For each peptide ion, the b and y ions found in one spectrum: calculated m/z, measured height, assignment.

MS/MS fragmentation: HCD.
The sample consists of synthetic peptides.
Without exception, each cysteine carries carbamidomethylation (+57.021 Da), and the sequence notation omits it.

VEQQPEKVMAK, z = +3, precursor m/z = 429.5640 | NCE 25
[147.113, 191] y1
[218.150, 51] y2
[229.118, 279] b2
[349.190, 24] y3
[401.728, 149] y7^2
[448.259, 48] y4
[465.758, 60] y8^2
[469.751, 17] b8^2
[529.787, 328] y9^2
[594.308, 999] y10^2
[802.449, 405] y7
[930.508, 27] y8

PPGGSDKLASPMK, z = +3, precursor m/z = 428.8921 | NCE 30
[147.113, 406] y1
[195.113, 13] b2
[278.153, 113] y2
[309.156, 33] b4
[320.158, 12] b7^2
[323.683, 35] y6^2
[375.206, 736] y3
[376.701, 88] b8^2
[387.731, 39] y7^2
[396.188, 59] b5
[412.219, 39] b9^2
[455.735, 182] b10^2
[462.238, 413] y4
[504.261, 57] b11^2
[511.215, 433] b6
[517.271, 64] y10^2
[533.275, 747] y5
[545.782, 296] y11^2
[569.782, 40] b12^2
[594.308, 999] y12^2
[639.310, 457] b7
[646.359, 399] y6
[774.454, 53] y7
[823.431, 19] b9
[889.481, 35] y8
[910.463, 40] b10
[1033.535, 44] y10
[1090.556, 127] y11

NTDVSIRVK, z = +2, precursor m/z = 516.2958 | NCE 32
[147.113, 75] y1
[216.098, 719] b2
[246.181, 48] y2
[301.703, 21] y5^2
[331.125, 244] b3
[351.237, 106] y6^2
[393.709, 12] b7^2
[402.282, 133] y3
[408.751, 120] y7^2
[430.193, 48] b4
[443.243, 12] b8^2
[459.274, 327] y8^2
[515.366, 174] y4
[517.225, 15] b5
[602.398, 976] y5
[701.467, 584] y6
[786.410, 39] b7
[816.494, 999] y7
[885.479, 24] b8
[917.541, 70] y8

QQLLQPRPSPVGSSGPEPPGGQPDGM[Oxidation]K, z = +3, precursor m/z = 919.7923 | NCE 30
[147.113, 47] y1
[257.124, 220] b2
[351.170, 154] y3
[370.208, 153] b3
[451.705, 86] y9^2
[483.293, 73] b4
[500.232, 999] y10^2
[563.249, 283] y5
[613.280, 88] y12^2
[641.790, 43] y13^2
[805.351, 79] y8
[879.960, 66] b17^2
[902.404, 299] y9
[999.456, 730] y10
[1074.013, 208] y22^2
[1194.584, 84] y24^2
[1225.552, 86] y12
[1251.126, 114] y25^2
[1282.573, 52] y13
[1532.818, 89] b15
[1758.913, 55] b17

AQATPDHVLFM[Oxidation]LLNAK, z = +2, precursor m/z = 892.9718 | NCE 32
[147.113, 249] y1
[200.103, 999] b2
[218.150, 361] y2
[271.140, 579] b3
[332.193, 495] y3
[372.188, 270] b4
[445.277, 193] y4
[540.777, 26] b10^2
[558.361, 101] y5
[601.342, 49] y10^2
[614.295, 102] b11^2
[705.396, 58] y6
[707.382, 105] y12^2
[721.326, 95] b7
[727.379, 34] b13^2
[757.905, 33] y13^2
[820.395, 196] b8
[852.465, 293] y7
[933.479, 104] b9
[965.549, 143] y8
[1064.617, 34] y9
[1080.547, 47] b10
[1201.676, 38] y10
[1227.583, 24] b11
[1340.667, 30] b12
[1413.756, 92] y12

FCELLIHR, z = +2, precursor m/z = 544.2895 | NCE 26
[175.119, 199] y1
[308.106, 425] b2
[312.178, 276] y2
[390.740, 21] y6^2
[425.262, 358] y3
[437.149, 271] b3
[470.755, 549] y7^2
[538.346, 406] y4
[550.233, 160] b4
[651.430, 431] y5
[663.317, 100] b5
[776.401, 36] b6
[780.473, 999] y6
[913.460, 62] b7
[940.503, 156] y7

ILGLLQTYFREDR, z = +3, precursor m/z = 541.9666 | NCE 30
[175.119, 41] y1
[227.175, 59] b2
[284.197, 41] b3
[290.146, 31] y2
[397.281, 5] b4
[419.188, 3] y3
[443.214, 2] y6^2
[493.738, 8] y7^2
[557.767, 43] y8^2
[614.309, 108] y9^2
[670.852, 35] y10^2
[699.362, 999] y11^2
[755.904, 269] y12^2

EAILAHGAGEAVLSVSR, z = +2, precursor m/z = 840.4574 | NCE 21
[314.171, 232] b3
[427.255, 137] b4
[448.251, 131] y4
[498.292, 299] b5
[591.815, 614] y12^2
[627.333, 264] y13^2
[635.351, 696] b6
[683.875, 630] y14^2
[692.373, 174] b7
[731.441, 140] y7
[740.418, 355] y15^2
[763.410, 211] b8
[917.505, 252] y9
[949.474, 222] b10
[988.542, 211] y10
[1045.564, 999] y11
[1119.579, 124] b12
[1182.623, 974] y12
[1232.663, 147] b13
[1253.660, 352] y13
[1418.764, 176] b15

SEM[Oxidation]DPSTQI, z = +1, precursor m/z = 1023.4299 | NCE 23
[361.208, 31] y3
[479.144, 93] b4
[545.293, 999] y5
[576.197, 93] b5
[660.320, 263] y6
[663.229, 204] b6
[764.277, 560] b7
[807.355, 229] y7
[892.335, 931] b8

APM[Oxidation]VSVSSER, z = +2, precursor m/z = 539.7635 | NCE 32
[169.097, 97] b2
[175.119, 97] y1
[316.133, 132] b3
[391.194, 54] y3
[415.201, 70] b4
[455.719, 45] y8^2
[478.226, 349] y4
[502.233, 41] b5
[504.245, 999] y9^2
[577.294, 315] y5
[664.326, 685] y6
[763.394, 439] y7
[910.430, 262] y8
[1007.483, 22] y9

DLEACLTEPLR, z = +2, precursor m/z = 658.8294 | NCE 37
[175.119, 364] y1
[229.118, 951] b2
[288.203, 39] y2
[358.161, 542] b3
[385.256, 999] y3
[429.198, 132] b4
[444.734, 22] y7^2
[514.298, 311] y4
[589.229, 24] b5
[615.346, 935] y5
[728.430, 647] y6
[888.461, 812] y7
[959.498, 858] y8
[1088.541, 369] y9

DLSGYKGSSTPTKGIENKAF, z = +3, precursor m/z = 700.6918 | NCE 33
[166.086, 871] y1
[183.113, 125] y3^2
[229.118, 999] b2
[237.123, 618] y2
[240.134, 113] y4^2
[316.150, 203] b3
[365.218, 320] y3
[373.172, 231] b4
[453.756, 236] y8^2
[479.261, 188] y4
[504.280, 59] y9^2
[536.235, 215] b5
[552.806, 346] y10^2
[608.304, 190] y5
[664.330, 61] b6
[690.344, 225] b14^2
[718.873, 109] y14^2
[721.352, 155] b7
[746.886, 82] b15^2
[778.409, 433] y7
[782.920, 156] y15^2
[808.384, 162] b8
[811.407, 132] b16^2
[864.452, 47] y16^2
[892.963, 101] y17^2
[895.416, 176] b9
[906.504, 145] y8
[932.476, 164] b18^2
[936.479, 216] y18^2
[996.463, 287] b10
[1007.552, 127] y9
[1104.605, 138] y10
[1194.564, 73] b12